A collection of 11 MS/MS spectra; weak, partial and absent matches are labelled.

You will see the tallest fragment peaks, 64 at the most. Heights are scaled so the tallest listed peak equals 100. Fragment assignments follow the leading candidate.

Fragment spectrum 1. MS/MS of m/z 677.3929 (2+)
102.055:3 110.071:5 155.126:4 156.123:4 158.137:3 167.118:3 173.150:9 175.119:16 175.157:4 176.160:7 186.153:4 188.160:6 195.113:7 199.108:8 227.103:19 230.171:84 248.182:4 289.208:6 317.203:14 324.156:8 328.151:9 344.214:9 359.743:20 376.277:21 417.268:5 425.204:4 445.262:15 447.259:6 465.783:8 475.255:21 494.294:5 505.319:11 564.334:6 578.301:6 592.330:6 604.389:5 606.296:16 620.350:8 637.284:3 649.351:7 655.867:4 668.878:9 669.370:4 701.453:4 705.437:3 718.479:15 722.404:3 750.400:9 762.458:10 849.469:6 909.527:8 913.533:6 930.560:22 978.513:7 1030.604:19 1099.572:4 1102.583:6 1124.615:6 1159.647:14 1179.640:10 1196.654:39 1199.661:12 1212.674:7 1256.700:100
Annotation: 376.277 [y1 +K(tmt)], 505.319 [y2 +E], 604.389 [y3 +V], 705.437 [y4 +T], 762.458 [y5 +G], 909.527 [y6 +F], 317.203 [b1 +(tmt)-S], 445.262 [b2 +Q], 592.330 [b3 +F], 649.351 [b4 +G], 750.400 [b5 +T], 849.469 [b6 +V], 978.513 [b7 +E], 344.214 [y4-H2O++], 289.208 [a1], 417.268 [a2], 564.334 [a3], 722.404 [a5], 668.878 [p-NH3++], 102.055 [immonium E], 230.171 [tag ion]
Likeliest peptide: (tmt)-SQFGTVEK(tmt) - secure
Modified residues: a TMT 6/10/11-plex tag on the N-terminus and a TMT 6/10/11-plex tag on K8
Theoretical neutral mass: 1352.7706 Da
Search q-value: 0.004
Specificity: one end was not made by the enzyme
Order not fixed by the main ion series: none

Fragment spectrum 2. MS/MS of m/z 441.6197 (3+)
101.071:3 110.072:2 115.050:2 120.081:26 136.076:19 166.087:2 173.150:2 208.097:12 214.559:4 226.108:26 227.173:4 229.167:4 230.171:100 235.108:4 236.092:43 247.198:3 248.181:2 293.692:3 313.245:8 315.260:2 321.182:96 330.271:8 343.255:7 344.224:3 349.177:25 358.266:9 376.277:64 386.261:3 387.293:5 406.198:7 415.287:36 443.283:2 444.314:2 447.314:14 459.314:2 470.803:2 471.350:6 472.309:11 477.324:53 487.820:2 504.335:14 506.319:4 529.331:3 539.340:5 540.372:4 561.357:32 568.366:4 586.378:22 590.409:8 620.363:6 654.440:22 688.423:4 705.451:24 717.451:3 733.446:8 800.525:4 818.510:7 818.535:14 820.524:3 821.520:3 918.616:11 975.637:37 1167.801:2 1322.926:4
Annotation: 376.277 [y1 +K(tmt)], 477.324 [y2 +T], 590.409 [y3 +L], 471.350 [b2 +K(tmt)I], 586.378 [b3 +D], 293.692 [b3++], 733.446 [b4 +F], 358.266 [y1-H2O], 459.314 [y2-H2O], 227.173 [b2-H2O++], 568.366 [b3-H2O], 330.271 [a1], 705.451 [a4], 120.081 [immonium F], 230.171 [tag ion]
Likeliest peptide: K(tmt)IDFLTK(tmt) - uncertain; alternatively (tmt)-KIDFLTK(tmt) - outside chance
These differ only in where the modification sits.

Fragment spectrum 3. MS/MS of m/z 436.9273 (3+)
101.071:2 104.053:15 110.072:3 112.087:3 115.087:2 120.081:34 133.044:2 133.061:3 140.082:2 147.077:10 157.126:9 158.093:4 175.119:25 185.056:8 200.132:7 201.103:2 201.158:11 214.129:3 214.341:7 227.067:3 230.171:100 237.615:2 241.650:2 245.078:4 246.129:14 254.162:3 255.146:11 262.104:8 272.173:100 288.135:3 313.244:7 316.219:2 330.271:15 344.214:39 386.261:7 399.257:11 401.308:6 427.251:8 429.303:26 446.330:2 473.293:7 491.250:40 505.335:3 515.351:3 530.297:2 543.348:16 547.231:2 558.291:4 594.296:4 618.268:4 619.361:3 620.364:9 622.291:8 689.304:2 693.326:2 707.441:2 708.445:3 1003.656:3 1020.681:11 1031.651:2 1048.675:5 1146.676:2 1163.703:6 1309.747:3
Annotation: 147.077 [y1 +Q], 262.104 [y2 +D], 619.361 [y3 +K(tmt)], 429.303 [b2 +K(tmt)A], 543.348 [b3 +N], 245.078 [y2-NH3], 330.271 [a1], 401.308 [a2], 515.351 [a3], 620.364 [internal FK(tmt)D], 101.071 [immonium Q], 120.081 [immonium F], 230.171 [tag ion]
Likeliest peptide: K(tmt)ANFK(tmt)DQ - uncertain

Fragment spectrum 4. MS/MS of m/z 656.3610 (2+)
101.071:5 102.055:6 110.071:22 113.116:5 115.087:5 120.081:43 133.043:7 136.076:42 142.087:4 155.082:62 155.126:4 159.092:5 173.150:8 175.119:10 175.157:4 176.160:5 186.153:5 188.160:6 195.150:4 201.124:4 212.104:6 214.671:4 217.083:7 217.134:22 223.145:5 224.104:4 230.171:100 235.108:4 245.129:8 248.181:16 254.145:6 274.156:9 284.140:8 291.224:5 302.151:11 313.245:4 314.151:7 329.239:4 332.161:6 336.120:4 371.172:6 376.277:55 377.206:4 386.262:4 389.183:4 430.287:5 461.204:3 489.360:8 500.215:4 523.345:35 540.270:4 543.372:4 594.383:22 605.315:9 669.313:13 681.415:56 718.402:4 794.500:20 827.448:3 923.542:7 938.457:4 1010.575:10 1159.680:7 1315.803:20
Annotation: 376.277 [y1 +K(tmt)], 523.345 [y2 +F], 594.383 [y3 +A], 681.415 [y4 +S], 794.500 [y5 +I], 923.542 [y6 +E], 1010.575 [y7 +S], 155.082 [b2 +GP], 302.151 [b3 +F], 389.183 [b4 +S], 284.140 [b3-H2O], 371.172 [b4-H2O], 500.215 [b5-H2O], 274.156 [a3], 201.124 [internal IS], 217.083 [internal SE], 217.134 [internal PF-CO], 235.108 [internal FS], 245.129 [internal PF], 314.151 [internal PFS-H2O], 332.161 [internal PFS], 461.204 [internal PFSE], 102.055 [immonium E], 120.081 [immonium F], 230.171 [tag ion]
Likeliest peptide: GPFSEISAFK(tmt) - secure
Modified residues: a TMT 6/10/11-plex tag on K10
Theoretical neutral mass: 1310.7073 Da
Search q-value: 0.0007
Order not fixed by the main ion series: G1-P2

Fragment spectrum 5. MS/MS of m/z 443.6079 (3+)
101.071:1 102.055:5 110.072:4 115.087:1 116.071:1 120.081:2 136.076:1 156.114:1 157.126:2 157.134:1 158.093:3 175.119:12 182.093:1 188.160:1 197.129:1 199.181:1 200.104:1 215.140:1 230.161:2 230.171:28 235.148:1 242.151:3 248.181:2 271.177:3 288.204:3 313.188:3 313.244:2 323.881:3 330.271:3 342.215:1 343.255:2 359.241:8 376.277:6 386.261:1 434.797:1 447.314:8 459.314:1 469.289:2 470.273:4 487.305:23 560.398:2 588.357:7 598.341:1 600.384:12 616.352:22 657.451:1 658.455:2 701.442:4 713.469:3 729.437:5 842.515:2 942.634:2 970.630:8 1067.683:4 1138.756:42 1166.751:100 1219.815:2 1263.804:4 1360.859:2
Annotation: 175.119 [y1 +R], 288.204 [y2 +L], 359.241 [y3 +A], 600.384 [y5 +LQ], 713.469 [y6 +L], 487.305 [b2 +K(tmt)E], 616.352 [b3 +E], 729.437 [b4 +L], 842.515 [b5 +L], 158.093 [y1-NH3], 271.177 [y2-NH3], 342.215 [y3-NH3], 469.289 [y4-H2O], 598.341 [b3-H2O], 330.271 [a1], 459.314 [a2], 588.357 [a3], 701.442 [a4], 313.188 [internal LQA], 101.071 [immonium Q], 102.055 [immonium E], 230.171 [tag ion]
Likeliest peptide: K(tmt)EELLQALR - probable; alternatively (tmt)-KEELLQALR - outside chance
These differ only in where the modification sits.
Modified residues: a TMT 6/10/11-plex tag on K1
Theoretical neutral mass: 1327.8026 Da
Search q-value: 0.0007
Order not fixed by the main ion series: K1-E2

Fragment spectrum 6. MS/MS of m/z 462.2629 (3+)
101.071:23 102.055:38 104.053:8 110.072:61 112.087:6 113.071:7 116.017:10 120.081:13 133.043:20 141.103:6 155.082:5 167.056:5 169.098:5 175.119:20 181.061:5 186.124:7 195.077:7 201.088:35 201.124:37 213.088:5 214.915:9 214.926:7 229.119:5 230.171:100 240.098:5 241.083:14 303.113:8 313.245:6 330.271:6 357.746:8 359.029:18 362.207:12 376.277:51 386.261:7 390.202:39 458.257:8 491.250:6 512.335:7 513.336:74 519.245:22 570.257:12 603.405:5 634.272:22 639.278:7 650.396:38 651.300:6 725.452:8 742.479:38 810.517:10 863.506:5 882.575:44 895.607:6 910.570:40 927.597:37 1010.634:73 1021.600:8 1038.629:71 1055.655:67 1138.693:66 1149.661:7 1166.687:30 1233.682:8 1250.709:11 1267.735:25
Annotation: 229.119 [b2 +DL], 742.479 [b4 +K(tmt)R], 910.570 [b6 +PA], 1038.629 [b7 +Q], 1166.687 [b8 +Q], 201.088 [y2-H2O], 725.452 [b4-NH3], 1021.600 [b7-NH3], 1149.661 [b8-NH3], 201.124 [a2], 882.575 [a6], 1010.634 [a7], 1138.693 [a8], 101.071 [immonium Q], 102.055 [immonium E], 112.087 [immonium R-NH3], 230.171 [tag ion]
Likeliest peptide: DLK(tmt)RPAQQEA - secure
Modified residues: a TMT 6/10/11-plex tag on K3
Theoretical neutral mass: 1383.7673 Da
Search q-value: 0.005
Order not fixed by the main ion series: D1-L2, K3-R4, P5-A6, E9-A10

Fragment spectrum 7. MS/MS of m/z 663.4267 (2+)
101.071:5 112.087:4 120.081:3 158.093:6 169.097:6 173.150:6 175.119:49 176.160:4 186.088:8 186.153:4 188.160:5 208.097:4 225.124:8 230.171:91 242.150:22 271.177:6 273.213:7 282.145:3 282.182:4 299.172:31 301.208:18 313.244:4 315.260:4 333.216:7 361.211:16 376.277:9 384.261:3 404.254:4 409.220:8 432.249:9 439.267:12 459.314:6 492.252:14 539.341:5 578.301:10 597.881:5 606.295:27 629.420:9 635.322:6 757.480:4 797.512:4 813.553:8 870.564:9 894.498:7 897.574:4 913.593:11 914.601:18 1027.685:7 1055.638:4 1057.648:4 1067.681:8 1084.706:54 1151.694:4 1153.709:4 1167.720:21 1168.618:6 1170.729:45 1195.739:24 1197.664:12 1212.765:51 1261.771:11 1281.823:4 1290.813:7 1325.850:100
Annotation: 175.119 [y1 +R], 914.601 [y6], 1027.685 [y7 +L], 1084.706 [y8 +G], 242.150 [b2 +QL], 299.172 [b3 +G], 158.093 [y1-NH3], 897.574 [y6-NH3], 1067.681 [y8-NH3], 225.124 [b2-NH3], 282.145 [b3-NH3], 101.071 [a1], 271.177 [a3], 1325.850 [p], 112.087 [immonium R-NH3], 230.171 [tag ion]
Likeliest peptide: QLGLPTALK(tmt)R - uncertain; alternatively LQGLPTALK(tmt)R - outside chance
These differ by one swap of neighbours.

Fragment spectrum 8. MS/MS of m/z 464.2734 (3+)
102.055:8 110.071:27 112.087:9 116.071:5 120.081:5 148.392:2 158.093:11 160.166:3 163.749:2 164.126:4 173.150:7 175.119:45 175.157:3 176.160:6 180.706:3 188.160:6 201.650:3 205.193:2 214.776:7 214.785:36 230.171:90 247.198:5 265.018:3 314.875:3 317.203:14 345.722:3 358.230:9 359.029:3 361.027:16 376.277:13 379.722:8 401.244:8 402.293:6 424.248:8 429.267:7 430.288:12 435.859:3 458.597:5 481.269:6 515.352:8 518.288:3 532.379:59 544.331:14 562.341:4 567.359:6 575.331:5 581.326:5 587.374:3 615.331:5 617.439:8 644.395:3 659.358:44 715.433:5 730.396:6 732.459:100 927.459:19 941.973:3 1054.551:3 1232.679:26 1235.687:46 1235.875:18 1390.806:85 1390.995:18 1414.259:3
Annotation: 175.119 [y1 +R], 532.379 [y2 +K(tmt)], 732.459 [y4 +AE], 424.248 [y5++ +N(deam)], 481.269 [y6++ +N], 317.203 [b1 +(tmt)-S], 430.288 [b2 +I], 544.331 [b3 +N], 659.358 [b4 +N(deam)], 730.396 [b5 +A], 158.093 [y1-NH3], 515.352 [y2-NH3], 644.395 [y3-NH3], 715.433 [y4-NH3], 402.293 [a2], 458.597 [p-NH3+++], 1390.806 [p], 102.055 [immonium E], 112.087 [immonium R-NH3], 230.171 [tag ion]
Likeliest peptide: (tmt)-SINN(deam)AEK(tmt)R - secure
Modified residues: a TMT 6/10/11-plex tag on the N-terminus, deamidation on N4 and a TMT 6/10/11-plex tag on K7
Theoretical neutral mass: 1389.7982 Da
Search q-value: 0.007
Order not fixed by the main ion series: none

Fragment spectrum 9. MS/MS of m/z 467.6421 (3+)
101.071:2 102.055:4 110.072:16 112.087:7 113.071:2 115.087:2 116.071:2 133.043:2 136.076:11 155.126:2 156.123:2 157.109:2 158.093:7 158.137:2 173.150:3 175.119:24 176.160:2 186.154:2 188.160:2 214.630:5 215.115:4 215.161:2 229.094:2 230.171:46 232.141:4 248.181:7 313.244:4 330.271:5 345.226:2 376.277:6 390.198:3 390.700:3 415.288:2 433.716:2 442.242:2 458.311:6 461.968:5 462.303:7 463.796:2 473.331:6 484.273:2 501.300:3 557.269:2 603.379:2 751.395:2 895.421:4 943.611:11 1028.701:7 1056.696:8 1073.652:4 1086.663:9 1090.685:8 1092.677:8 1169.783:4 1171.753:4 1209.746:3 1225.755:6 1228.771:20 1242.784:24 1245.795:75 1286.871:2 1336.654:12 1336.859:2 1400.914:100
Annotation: 175.119 [y1 +R], 232.141 [y2 +G], 345.226 [y3 +L], 458.311 [y4 +L], 1286.871 [y7 +NK(tmt)K(tmt)], 229.094 [b2 +NN], 943.611 [b4 +K(tmt)K(tmt)], 1056.696 [b5 +L], 1169.783 [b6 +L], 157.109 [y1-H2O], 158.093 [y1-NH3], 215.115 [y2-NH3], 463.796 [b4-NH3++], 1028.701 [a5], 461.968 [p-NH3+++], 1400.914 [p], 112.087 [immonium R-NH3], 230.171 [tag ion], 462.303 [p-NH3+++ M+1]
Likeliest peptide: NNK(tmt)K(tmt)LLGR - probable
Modified residues: a TMT 6/10/11-plex tag on K3 and a TMT 6/10/11-plex tag on K4
Theoretical neutral mass: 1399.9029 Da
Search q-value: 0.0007
Order not fixed by the main ion series: none

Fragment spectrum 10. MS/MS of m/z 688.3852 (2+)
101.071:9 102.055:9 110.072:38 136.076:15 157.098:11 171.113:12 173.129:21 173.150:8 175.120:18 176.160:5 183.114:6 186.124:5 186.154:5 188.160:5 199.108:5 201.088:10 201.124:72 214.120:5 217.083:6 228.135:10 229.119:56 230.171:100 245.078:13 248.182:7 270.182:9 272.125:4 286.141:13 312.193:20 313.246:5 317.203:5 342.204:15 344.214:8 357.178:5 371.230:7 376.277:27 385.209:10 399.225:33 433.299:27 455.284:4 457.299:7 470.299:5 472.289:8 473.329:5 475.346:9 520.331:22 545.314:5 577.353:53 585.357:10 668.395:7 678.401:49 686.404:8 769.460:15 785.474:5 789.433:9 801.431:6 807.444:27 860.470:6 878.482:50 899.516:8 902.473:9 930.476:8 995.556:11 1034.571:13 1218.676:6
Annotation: 376.277 [y1 +K(tmt)], 433.299 [y2 +G], 520.331 [y3 +S], 577.353 [y4 +G], 678.401 [y5 +T], 807.444 [y6 +E], 878.482 [y7 +A], 1034.571 [y9 +GV], 229.119 [b2 +DI], 342.204 [b3 +I], 399.225 [b4 +G], 789.433 [y6-H2O], 860.470 [y7-H2O], 201.124 [a2], 371.230 [a4], 157.098 [internal GV], 171.113 [internal IG], 201.088 [internal AE], 228.135 [internal GVA], 270.182 [internal IGV], 357.178 [internal GVAE], 102.055 [immonium E], 230.171 [tag ion]
Likeliest peptide: DIIGVAETGSGK(tmt) - secure
Modified residues: a TMT 6/10/11-plex tag on K12
Theoretical neutral mass: 1374.7557 Da
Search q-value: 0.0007
Order not fixed by the main ion series: D1-I2

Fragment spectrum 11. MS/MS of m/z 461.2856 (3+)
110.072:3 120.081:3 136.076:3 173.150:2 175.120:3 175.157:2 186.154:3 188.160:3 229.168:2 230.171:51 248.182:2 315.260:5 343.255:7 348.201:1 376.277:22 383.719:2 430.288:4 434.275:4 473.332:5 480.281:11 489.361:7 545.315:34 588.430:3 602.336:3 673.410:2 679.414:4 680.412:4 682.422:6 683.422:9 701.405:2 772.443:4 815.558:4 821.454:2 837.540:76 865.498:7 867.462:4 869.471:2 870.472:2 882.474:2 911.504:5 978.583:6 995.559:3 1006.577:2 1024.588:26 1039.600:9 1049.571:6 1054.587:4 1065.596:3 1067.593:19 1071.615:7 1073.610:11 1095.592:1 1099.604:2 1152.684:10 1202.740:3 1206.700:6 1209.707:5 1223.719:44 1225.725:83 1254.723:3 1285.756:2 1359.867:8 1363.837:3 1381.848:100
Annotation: none made
Likeliest peptide: not identified

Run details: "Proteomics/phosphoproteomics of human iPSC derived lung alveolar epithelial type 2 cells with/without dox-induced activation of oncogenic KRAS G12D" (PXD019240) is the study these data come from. Sample source (organism): Homo sapiens. Peptides were generated by digestion with trypsin. Spectrometer: Q Exactive HF-X. Multiply charged fragments may be listed at their singly charged m/z, since the data were charge-deconvoluted.